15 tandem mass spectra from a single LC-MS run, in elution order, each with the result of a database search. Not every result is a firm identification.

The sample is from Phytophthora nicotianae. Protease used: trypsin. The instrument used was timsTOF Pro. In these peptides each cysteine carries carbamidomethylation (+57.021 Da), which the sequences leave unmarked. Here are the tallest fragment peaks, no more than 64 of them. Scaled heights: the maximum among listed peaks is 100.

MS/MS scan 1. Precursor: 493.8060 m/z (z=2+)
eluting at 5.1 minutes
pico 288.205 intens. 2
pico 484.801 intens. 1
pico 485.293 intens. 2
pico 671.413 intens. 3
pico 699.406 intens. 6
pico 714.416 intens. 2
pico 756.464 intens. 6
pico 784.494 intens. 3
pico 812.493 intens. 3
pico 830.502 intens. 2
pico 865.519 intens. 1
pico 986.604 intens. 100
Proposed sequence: unknown

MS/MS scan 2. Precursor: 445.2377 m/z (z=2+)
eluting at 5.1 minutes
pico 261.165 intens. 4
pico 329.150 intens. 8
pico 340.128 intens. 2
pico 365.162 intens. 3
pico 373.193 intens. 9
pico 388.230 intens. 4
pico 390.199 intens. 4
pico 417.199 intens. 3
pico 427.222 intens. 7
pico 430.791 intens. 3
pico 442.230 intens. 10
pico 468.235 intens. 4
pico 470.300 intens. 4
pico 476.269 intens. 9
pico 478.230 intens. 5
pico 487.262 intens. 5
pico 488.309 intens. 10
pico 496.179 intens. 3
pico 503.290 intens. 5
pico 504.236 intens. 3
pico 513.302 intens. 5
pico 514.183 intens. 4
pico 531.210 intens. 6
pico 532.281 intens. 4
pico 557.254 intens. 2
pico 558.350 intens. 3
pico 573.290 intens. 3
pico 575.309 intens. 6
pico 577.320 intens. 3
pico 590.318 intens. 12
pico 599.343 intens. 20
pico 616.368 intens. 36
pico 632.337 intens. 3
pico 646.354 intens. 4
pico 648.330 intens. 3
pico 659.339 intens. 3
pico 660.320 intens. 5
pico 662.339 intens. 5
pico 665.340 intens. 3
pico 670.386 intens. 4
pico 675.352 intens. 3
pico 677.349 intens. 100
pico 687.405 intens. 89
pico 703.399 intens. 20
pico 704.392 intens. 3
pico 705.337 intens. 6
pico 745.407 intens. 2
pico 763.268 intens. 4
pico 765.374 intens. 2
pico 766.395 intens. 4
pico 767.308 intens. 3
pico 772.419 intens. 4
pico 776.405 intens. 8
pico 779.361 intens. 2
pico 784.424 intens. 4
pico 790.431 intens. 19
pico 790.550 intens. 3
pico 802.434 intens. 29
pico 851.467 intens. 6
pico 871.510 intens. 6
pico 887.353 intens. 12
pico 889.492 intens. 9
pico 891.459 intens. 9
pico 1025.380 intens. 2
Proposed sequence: SDAQEIVK
Assignment confidence: 95%
Ion assignments: y4 = 488.31 | y5 = 616.37 | y6 = 687.41 | y7 = 802.43 | b5 = 531.21 | y4-18 = 470.30 | y5-17 = 599.34 | y7-18 = 784.42 | b5-17 = 514.18 | internal AQEI = 442.23
Likely also present: VISSIENK (2+), giving y3 = 390.20 | y5 = 590.32 | y6 = 677.35 | y7 = 790.43

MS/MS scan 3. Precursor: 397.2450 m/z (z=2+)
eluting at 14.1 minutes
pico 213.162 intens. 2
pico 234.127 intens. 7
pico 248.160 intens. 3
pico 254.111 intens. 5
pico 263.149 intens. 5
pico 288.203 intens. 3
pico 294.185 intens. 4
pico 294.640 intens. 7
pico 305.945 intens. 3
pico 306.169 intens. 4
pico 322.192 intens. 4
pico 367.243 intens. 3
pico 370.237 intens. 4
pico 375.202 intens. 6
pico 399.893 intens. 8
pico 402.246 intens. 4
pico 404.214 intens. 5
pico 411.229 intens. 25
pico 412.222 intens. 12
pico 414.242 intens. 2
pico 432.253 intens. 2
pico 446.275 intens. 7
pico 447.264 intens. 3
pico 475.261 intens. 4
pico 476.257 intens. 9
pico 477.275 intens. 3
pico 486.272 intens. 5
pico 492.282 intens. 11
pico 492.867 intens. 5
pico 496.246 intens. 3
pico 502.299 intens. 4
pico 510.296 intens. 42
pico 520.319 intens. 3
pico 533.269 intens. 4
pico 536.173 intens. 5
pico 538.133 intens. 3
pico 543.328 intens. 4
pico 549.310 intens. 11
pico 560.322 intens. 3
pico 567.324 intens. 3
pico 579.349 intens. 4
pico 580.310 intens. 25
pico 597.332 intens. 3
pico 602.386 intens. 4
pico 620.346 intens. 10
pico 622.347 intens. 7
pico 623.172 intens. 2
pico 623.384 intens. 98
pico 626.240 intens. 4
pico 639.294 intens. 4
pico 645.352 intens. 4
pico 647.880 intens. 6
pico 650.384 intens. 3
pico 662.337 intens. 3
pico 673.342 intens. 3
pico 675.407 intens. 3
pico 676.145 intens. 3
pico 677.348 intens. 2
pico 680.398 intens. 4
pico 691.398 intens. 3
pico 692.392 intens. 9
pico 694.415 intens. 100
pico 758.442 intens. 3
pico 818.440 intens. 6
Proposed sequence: VALVYTK
Assignment confidence: 80%
Ion assignments: y2 = 248.16 | y3 = 411.23 | y4 = 510.30 | y5 = 623.38 | y6 = 694.42 | y4-18 = 492.28 | internal LV = 213.16 | internal ALVY = 447.26 | internal LVYT = 477.28

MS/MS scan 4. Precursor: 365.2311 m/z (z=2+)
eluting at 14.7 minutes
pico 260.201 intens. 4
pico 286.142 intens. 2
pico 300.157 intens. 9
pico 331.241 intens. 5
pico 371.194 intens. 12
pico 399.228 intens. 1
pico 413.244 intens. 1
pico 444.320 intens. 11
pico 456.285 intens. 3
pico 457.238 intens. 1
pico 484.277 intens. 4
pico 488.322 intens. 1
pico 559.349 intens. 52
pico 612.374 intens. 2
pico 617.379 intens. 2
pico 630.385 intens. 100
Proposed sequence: VADLALK
Assignment confidence: 95%
Ion assignments: y2 = 260.20 | y3 = 331.24 | y4 = 444.32 | y5 = 559.35 | y6 = 630.39 | b3 = 286.14 | b4 = 399.23 | y6-18 = 612.37 | internal ADL = 300.16 | internal ADLA = 371.19 | internal DLAL = 413.24

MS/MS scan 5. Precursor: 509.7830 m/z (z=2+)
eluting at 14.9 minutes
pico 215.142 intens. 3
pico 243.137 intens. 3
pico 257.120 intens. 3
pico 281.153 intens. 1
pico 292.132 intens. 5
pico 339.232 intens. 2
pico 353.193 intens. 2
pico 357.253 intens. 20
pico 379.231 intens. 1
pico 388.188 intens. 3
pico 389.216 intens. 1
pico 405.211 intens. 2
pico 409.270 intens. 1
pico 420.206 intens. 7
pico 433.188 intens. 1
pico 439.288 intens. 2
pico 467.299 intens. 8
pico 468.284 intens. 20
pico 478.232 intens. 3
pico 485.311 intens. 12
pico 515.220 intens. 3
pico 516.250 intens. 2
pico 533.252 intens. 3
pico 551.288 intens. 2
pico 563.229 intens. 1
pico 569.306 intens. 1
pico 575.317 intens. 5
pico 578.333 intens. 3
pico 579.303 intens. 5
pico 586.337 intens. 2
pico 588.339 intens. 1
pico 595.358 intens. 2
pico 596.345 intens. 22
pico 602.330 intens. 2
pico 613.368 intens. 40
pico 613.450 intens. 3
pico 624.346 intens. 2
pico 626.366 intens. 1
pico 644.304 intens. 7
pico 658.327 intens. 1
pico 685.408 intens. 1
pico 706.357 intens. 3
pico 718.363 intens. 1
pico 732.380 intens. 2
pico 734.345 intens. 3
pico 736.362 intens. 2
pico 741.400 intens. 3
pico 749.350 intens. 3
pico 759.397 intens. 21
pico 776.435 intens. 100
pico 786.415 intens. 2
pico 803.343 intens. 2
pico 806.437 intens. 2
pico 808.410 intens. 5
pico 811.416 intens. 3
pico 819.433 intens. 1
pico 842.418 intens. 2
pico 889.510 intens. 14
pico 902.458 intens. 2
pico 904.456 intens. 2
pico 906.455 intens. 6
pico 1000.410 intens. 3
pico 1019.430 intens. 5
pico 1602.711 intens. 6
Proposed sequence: ELYQQPLK
Assignment confidence: 95%
Ion assignments: y3 = 357.25 | y4 = 485.31 | y5 = 613.37 | y6 = 776.44 | y7 = 889.51 | b2 = 243.14 | y4-18 = 467.30 | y4-17 = 468.28 | y5-17 = 596.35 | y6-17 = 759.40 | b3-18 = 388.19 | b4-18 = 516.25 | b5-18 = 644.30 | a2 = 215.14 | internal YQ = 292.13

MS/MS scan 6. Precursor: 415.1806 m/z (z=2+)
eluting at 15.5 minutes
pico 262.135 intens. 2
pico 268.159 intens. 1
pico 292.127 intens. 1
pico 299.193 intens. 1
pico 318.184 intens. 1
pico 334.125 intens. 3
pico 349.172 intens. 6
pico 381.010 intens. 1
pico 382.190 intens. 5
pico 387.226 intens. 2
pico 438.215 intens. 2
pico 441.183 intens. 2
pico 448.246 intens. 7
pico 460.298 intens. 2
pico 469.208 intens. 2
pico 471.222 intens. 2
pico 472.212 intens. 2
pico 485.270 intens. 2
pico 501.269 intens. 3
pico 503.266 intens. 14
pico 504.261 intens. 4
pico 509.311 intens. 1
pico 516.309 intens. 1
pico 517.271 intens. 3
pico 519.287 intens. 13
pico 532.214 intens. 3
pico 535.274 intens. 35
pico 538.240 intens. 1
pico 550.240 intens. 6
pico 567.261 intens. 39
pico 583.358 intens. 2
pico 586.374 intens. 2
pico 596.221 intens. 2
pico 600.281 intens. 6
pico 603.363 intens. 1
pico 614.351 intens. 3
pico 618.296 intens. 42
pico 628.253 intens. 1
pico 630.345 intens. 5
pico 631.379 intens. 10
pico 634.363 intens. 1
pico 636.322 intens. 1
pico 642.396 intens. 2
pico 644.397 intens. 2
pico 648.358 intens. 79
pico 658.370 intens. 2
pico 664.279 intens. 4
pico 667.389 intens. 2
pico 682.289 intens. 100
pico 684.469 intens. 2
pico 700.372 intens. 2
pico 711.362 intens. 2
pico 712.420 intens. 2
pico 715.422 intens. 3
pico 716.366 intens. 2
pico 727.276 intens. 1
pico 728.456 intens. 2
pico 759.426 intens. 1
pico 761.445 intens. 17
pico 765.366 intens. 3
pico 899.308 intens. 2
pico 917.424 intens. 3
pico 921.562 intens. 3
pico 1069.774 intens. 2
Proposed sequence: no peptide assigned

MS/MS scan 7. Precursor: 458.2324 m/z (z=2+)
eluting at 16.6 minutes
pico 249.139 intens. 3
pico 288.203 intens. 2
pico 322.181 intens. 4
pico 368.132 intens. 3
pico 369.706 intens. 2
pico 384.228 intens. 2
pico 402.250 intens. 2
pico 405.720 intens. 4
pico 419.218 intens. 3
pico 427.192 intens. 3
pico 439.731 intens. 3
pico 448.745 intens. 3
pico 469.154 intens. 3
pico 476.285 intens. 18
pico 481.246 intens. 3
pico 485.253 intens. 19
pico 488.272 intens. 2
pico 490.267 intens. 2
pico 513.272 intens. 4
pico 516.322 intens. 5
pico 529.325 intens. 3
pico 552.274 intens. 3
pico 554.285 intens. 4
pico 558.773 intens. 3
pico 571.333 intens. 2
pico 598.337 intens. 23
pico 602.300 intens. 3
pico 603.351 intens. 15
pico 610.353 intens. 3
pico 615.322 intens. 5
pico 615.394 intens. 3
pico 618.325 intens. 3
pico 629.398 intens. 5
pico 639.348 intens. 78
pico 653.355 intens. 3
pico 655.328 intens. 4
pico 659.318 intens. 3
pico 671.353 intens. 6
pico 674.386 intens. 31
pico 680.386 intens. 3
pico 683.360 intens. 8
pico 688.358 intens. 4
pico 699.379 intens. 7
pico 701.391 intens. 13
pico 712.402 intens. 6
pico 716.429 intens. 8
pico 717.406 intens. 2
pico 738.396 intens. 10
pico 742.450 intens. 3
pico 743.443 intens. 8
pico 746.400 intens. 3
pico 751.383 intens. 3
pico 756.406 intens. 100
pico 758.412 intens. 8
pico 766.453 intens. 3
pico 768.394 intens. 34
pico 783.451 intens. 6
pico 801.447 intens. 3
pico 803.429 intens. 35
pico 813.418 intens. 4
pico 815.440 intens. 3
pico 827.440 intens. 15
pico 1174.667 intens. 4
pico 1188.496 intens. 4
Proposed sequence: FEYSTLR
Assignment confidence: 65%
Ion assignments: y2 = 288.20 | y4 = 476.29 | y5 = 639.35 | y6 = 768.39

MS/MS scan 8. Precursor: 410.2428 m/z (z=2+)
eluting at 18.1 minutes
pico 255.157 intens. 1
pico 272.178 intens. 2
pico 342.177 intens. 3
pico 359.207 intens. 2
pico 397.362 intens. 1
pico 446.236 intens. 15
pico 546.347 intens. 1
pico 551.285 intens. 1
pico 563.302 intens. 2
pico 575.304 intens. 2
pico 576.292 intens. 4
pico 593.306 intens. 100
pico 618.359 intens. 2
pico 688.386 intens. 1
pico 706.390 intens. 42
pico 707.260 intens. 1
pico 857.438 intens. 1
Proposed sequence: ILFSSPR
Assignment confidence: 95%
Ion assignments: y3 = 359.21 | y4 = 446.24 | y5 = 593.31 | y6 = 706.39 | y3-17 = 342.18 | y5-18 = 575.30 | y6-18 = 688.39

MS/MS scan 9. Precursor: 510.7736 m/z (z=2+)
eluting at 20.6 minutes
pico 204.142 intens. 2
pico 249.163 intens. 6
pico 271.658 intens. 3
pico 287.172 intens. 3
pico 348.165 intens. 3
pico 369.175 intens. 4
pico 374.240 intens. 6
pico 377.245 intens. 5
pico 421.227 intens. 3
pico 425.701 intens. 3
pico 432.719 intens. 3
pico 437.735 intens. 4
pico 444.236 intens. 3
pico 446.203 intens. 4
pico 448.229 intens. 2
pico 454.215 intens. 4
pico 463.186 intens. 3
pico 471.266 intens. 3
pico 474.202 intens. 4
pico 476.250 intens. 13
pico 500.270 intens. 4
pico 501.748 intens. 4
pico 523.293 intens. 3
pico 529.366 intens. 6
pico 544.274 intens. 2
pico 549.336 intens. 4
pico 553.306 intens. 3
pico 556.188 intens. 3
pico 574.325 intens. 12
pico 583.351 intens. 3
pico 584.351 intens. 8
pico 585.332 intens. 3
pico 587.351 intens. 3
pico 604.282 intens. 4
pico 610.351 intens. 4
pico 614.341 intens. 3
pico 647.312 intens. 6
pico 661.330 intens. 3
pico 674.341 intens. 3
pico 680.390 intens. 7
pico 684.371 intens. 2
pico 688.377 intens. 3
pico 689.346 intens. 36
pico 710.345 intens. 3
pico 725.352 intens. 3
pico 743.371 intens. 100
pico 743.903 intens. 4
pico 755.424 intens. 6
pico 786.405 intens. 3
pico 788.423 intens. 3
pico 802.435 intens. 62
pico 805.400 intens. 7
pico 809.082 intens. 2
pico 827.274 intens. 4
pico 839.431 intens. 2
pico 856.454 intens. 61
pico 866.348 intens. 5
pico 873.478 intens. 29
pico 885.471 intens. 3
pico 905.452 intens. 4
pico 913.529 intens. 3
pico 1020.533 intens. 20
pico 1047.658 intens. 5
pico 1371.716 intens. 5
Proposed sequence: FALDEAVQK
Assignment confidence: 75%
Ion assignments: y3 = 374.24 | y5 = 574.33 | y6 = 689.35 | y7 = 802.44 | y8 = 873.48 | b6 = 647.31 | y8-17 = 856.45

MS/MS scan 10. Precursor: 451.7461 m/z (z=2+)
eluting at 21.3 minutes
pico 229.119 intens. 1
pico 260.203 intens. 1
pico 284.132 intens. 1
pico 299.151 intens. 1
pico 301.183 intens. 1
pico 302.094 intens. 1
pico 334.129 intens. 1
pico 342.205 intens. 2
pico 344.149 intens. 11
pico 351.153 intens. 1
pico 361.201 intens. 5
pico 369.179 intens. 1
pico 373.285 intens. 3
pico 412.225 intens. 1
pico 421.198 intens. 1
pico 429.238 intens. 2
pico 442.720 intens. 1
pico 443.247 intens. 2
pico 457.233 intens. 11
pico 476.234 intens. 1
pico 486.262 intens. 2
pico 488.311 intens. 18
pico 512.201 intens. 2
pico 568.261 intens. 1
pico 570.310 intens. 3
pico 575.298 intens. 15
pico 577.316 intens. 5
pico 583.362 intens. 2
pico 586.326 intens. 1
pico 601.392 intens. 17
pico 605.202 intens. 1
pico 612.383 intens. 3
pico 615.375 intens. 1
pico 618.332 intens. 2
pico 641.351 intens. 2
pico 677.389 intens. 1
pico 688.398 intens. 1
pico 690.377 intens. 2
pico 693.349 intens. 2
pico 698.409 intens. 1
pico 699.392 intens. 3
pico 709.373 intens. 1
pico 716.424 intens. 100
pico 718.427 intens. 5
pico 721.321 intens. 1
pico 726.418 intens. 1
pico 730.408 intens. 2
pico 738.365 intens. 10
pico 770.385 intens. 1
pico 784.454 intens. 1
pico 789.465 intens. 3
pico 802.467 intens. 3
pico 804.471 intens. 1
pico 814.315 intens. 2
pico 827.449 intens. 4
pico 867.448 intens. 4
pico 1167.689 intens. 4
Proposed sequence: GEDIDLIK
Assignment confidence: 80%
Ion assignments: y2 = 260.20 | y3 = 373.29 | y4 = 488.31 | y5 = 601.39 | y6 = 716.42 | b3 = 302.09 | y6-18 = 698.41 | y6-17 = 699.39 | y7-18 = 827.45 | b5-18 = 512.20 | b7-18 = 738.37 | internal DI = 229.12 | internal IDL = 342.21 | internal DID = 344.15 | internal DIDL = 457.23

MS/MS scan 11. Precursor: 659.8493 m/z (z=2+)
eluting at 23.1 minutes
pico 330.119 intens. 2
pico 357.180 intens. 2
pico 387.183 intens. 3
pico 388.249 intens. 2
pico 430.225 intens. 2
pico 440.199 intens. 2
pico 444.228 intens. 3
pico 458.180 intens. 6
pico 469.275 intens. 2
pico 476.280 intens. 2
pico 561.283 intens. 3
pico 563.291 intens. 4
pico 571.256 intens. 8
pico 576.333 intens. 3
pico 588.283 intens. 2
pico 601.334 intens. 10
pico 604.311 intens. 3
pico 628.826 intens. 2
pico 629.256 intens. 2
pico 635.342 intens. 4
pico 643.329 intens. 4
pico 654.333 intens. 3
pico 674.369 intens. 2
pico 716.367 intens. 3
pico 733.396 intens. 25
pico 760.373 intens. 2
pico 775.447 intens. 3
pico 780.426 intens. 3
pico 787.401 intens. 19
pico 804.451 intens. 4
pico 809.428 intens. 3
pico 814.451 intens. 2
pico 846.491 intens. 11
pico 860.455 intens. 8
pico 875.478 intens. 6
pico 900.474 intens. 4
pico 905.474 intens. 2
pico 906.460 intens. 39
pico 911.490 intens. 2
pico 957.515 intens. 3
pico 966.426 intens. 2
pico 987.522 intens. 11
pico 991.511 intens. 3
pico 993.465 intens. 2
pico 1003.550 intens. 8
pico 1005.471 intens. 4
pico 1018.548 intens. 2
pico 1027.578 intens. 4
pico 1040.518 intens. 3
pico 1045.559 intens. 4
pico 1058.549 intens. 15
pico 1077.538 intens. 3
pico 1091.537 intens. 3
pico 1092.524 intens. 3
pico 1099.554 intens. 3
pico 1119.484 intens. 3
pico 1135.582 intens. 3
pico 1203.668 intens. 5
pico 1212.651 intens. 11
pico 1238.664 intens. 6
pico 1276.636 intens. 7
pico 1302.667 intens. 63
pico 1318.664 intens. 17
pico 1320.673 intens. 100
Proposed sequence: unknown

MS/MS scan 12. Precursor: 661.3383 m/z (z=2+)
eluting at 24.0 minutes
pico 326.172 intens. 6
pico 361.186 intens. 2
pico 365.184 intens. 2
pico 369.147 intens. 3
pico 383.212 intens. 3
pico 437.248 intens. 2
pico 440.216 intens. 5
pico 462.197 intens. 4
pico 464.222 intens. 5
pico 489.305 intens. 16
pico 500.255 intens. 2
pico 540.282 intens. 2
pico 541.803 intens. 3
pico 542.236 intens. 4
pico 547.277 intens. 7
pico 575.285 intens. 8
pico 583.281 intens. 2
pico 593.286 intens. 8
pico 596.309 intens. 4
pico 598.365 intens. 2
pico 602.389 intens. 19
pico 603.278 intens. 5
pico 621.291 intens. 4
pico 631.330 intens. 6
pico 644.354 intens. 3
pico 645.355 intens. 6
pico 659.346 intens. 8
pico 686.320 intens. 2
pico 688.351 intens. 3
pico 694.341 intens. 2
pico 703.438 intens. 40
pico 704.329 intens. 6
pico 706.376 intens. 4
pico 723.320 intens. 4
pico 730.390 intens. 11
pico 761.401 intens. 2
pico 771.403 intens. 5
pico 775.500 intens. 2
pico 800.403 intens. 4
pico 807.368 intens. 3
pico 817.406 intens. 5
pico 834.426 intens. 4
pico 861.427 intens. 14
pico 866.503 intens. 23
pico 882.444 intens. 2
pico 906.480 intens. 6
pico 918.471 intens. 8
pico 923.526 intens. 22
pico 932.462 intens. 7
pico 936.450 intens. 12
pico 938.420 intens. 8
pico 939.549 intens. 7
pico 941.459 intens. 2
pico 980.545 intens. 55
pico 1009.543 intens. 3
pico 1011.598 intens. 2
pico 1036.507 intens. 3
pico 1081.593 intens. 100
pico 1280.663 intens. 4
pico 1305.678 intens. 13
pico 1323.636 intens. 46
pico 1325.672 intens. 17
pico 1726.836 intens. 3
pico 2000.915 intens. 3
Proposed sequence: not identified

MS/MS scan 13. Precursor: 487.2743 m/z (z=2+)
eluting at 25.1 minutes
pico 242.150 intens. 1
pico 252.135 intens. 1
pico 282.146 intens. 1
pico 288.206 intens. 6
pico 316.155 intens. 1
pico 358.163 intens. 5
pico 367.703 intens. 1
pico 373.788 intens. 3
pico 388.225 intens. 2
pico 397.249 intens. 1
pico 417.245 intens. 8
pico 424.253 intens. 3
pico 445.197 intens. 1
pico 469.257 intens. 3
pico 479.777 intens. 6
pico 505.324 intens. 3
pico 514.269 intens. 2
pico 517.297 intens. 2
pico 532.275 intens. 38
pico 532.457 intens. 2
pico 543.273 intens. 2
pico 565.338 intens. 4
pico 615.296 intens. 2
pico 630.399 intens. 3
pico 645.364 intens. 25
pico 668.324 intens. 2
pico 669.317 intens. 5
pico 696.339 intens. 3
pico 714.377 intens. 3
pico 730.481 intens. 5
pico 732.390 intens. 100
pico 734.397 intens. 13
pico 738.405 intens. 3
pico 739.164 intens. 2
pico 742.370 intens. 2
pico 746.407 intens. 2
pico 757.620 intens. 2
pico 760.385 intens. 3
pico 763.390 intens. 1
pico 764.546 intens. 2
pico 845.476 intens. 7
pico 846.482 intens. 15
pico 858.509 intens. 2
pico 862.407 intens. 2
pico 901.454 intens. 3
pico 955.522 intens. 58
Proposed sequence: QLSLDELR
Assignment confidence: 98%
Ion assignments: y2 = 288.21 | y3 = 417.25 | y4 = 532.28 | y5 = 645.36 | y6 = 732.39 | y7 = 845.48 | b2 = 242.15 | y4-18 = 514.27 | y6-18 = 714.38 | b4-18 = 424.25 | b6-18 = 668.32 | b6-17 = 669.32 | internal LDE = 358.16 | internal SLDE = 445.20

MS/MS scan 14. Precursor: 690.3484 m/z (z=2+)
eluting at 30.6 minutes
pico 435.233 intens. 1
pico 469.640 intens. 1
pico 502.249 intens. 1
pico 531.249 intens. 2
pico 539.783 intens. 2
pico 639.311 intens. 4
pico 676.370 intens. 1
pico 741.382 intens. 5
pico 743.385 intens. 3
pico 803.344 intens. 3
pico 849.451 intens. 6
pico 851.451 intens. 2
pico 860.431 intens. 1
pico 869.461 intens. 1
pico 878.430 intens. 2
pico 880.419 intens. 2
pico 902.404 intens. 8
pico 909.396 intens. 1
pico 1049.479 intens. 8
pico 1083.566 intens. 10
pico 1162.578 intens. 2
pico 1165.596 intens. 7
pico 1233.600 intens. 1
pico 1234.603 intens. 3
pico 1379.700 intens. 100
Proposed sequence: unidentified

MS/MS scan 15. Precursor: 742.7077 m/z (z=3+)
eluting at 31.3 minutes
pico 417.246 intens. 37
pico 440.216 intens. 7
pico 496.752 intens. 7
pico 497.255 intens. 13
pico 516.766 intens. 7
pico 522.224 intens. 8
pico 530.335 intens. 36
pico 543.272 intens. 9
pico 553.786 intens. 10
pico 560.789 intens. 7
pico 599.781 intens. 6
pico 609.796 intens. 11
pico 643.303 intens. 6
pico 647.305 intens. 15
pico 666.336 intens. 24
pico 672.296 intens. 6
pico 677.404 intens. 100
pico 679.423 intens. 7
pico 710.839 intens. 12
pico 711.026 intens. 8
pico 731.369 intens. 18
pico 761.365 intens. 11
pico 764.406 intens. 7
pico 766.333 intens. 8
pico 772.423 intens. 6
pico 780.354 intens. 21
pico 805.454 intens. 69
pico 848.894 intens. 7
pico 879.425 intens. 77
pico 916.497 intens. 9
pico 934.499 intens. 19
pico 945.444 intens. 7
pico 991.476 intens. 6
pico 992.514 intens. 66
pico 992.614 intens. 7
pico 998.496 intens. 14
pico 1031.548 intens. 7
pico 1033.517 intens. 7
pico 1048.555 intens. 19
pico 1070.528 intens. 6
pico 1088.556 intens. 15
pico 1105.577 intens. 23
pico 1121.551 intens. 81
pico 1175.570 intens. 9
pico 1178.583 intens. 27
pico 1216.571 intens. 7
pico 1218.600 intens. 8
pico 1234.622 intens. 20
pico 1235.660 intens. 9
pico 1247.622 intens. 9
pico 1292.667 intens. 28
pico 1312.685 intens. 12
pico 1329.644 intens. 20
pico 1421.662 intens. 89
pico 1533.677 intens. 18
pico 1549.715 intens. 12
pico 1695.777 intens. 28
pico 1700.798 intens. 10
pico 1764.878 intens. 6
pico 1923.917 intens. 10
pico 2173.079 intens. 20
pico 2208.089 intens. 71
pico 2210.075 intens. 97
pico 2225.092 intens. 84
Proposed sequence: no confident match